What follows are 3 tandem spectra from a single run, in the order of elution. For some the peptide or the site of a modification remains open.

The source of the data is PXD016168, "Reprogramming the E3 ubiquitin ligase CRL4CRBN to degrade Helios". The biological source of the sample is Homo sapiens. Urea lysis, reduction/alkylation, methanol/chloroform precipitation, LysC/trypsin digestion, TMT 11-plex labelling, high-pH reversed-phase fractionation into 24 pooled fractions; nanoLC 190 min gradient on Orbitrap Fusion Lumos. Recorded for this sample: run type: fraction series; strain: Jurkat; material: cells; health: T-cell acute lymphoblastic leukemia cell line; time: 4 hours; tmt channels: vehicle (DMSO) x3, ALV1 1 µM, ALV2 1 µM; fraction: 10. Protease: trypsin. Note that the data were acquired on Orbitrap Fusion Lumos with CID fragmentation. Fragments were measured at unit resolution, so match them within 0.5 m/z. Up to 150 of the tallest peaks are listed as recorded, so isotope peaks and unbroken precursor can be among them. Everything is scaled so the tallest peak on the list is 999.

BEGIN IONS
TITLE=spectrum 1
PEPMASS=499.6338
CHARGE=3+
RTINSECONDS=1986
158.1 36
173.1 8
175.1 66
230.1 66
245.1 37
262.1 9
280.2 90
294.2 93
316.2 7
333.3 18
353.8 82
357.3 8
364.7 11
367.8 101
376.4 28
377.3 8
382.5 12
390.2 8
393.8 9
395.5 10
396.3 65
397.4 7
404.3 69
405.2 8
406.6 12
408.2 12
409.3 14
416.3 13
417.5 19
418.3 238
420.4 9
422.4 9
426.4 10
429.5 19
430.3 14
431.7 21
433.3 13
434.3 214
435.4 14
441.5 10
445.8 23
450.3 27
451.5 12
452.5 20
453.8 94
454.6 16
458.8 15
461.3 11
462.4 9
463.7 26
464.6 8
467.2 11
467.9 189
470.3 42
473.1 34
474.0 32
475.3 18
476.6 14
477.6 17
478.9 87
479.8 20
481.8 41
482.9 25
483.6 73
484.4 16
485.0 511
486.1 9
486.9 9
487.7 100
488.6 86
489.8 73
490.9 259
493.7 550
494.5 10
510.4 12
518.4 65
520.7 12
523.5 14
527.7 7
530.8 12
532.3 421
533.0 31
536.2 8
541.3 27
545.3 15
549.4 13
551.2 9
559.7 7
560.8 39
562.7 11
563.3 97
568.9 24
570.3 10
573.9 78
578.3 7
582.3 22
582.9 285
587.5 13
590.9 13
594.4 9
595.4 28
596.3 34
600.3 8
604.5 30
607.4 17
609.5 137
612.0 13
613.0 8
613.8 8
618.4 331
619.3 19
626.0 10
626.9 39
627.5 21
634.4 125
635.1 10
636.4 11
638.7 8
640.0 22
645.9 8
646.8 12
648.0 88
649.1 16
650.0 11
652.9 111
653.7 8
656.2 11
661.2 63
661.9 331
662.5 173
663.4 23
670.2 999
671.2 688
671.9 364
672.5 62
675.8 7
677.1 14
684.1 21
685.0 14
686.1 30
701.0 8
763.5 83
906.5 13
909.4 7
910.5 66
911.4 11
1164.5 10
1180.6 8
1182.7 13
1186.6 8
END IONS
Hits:
- (tmt)-K(tmt)FTVETASR 99%
Precursor error: +2.1 ppm | Matched intensity: 35% | Cleavage: one end was not made by the enzyme
Peak annotations:
175.1  y1 +R
434.3  y4 +TAS
563.3  y5 +E
763.5  y7 +TV
910.5  y8 +F
294.2  b1^2+ +(tmt)-K(tmt)
367.8  b2^2+ +F
418.3  b3^2+ +T
467.9  b4^2+ +V
532.3  b5^2+ +E
582.9  b6^2+ +T
618.4  b7^2+ +A
661.9  b8^2+ +S
609.5  b7-H2O^2+
652.9  b8-H2O^2+
493.7  precursor-H2O^3+
435.4  y4 M+1
911.4  y8 M+1

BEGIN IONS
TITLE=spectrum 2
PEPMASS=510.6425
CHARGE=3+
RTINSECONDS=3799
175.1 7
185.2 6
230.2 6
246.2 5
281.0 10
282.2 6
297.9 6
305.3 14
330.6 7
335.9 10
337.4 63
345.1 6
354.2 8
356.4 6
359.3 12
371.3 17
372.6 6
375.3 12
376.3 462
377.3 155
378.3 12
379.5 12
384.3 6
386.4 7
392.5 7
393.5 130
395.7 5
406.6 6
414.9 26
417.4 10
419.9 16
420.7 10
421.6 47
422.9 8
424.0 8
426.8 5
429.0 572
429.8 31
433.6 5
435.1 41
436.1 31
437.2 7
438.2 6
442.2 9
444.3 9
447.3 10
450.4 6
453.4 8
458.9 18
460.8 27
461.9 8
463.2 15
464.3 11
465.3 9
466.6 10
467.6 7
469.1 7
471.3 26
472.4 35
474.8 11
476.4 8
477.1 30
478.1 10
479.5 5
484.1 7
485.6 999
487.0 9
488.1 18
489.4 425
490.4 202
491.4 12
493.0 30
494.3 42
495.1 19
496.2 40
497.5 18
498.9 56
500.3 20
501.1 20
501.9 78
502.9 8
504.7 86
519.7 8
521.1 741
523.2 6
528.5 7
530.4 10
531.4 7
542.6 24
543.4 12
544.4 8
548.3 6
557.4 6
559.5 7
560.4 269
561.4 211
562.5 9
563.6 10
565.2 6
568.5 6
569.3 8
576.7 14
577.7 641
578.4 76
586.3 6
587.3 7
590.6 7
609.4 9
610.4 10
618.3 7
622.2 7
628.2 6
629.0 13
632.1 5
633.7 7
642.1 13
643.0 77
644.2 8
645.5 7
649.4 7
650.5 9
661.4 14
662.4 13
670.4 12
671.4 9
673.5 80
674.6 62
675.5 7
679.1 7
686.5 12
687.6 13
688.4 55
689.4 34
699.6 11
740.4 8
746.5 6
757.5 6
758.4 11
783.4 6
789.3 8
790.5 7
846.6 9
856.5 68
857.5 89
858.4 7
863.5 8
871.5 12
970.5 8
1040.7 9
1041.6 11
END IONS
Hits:
- (tmt)-EQSNPALAIK(tmt) at M+1 98%
Matched intensity: 68%
Peak annotations:
376.3  y1 +K(tmt)
489.4  y2 +I
560.4  y3 +A
673.5  y4 +L
337.4  y4^2+
421.6  y6^2+ +PA
688.4  b4
393.5  b5^2+ +P
856.5  b6 +A
429.0  b6^2+
485.6  b7^2+ +L
521.1  b8^2+ +A
577.7  b9^2+ +I
471.3  y2-H2O
472.4  y2-NH3
504.7  precursor-H2O^3+
377.3  y1 M+1

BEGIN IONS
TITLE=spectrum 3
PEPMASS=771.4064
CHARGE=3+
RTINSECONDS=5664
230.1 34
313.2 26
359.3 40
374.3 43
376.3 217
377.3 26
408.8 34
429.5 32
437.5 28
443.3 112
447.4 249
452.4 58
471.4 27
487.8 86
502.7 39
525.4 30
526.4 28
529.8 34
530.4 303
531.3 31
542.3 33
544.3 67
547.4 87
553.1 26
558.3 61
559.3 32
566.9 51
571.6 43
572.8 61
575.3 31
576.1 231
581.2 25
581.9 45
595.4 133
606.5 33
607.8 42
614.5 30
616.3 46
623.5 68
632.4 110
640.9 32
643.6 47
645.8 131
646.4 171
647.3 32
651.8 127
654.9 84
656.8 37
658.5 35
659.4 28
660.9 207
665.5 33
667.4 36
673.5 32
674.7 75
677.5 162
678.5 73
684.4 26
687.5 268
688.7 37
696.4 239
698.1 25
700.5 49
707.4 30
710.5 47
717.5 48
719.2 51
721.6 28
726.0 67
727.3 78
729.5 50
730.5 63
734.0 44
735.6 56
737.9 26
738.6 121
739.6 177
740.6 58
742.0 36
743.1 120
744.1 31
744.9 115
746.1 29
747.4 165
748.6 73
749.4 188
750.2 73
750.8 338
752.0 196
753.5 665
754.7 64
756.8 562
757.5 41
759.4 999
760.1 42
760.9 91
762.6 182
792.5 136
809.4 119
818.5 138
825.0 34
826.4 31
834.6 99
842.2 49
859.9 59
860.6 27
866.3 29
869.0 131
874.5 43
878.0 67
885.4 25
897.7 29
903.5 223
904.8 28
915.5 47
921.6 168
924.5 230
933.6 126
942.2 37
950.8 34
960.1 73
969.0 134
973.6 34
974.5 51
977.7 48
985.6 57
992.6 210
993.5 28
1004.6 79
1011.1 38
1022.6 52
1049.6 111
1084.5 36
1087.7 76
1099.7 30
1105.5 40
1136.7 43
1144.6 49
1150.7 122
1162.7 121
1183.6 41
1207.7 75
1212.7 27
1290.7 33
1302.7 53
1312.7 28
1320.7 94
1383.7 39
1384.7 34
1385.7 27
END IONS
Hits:
- (tmt)-FGIVTSSAGTGTTE(-h2o)DTEAK(tmt) 40%
- (tmt)-FGIVTSSAGTGT(-h2o)TEDTEAK(tmt) 25%
- (tmt)-FGIVTSSAGTGTT(-h2o)EDTEAK(tmt) 20%
The fragments leave the site open.
Peak annotations, taking the likeliest candidate:
376.3  y1 +K(tmt)
447.4  y2 +A
677.5  y4 +TE
792.5  y5 +D
903.5  y6 +E(-h2o)
1004.6  y7 +T
1105.5  y8 +T
1162.7  y9 +G
632.4  y10^2+ +T
1320.7  y11 +G
660.9  y11^2+
547.4  b3 +(tmt)-FGI
646.4  b4 +V
747.4  b5 +T
834.6  b6 +S
921.6  b7 +S
992.6  b8 +A
1049.6  b9 +G
1150.7  b10 +T
576.1  b10^2+
1207.7  b11 +G
654.9  b12^2+ +T
760.9  b14^2+ +TE(-h2o)
818.5  b15^2+ +D
869.0  b16^2+ +T
933.6  b17^2+ +E
651.8  y11-H2O^2+
687.5  y12-H2O^2+
530.4  b3-NH3
729.5  b5-H2O
595.4  b11-H2O^2+
809.4  b15-H2O^2+
924.5  b17-H2O^2+
696.4  y12^2+ or b13-H2O^2+
969.0  b18^2+ or y18^2+
531.3  b3-NH3 M+1
647.3  b4 M+1
678.5  y4 M+1
748.6  b5 M+1
993.5  b8 M+1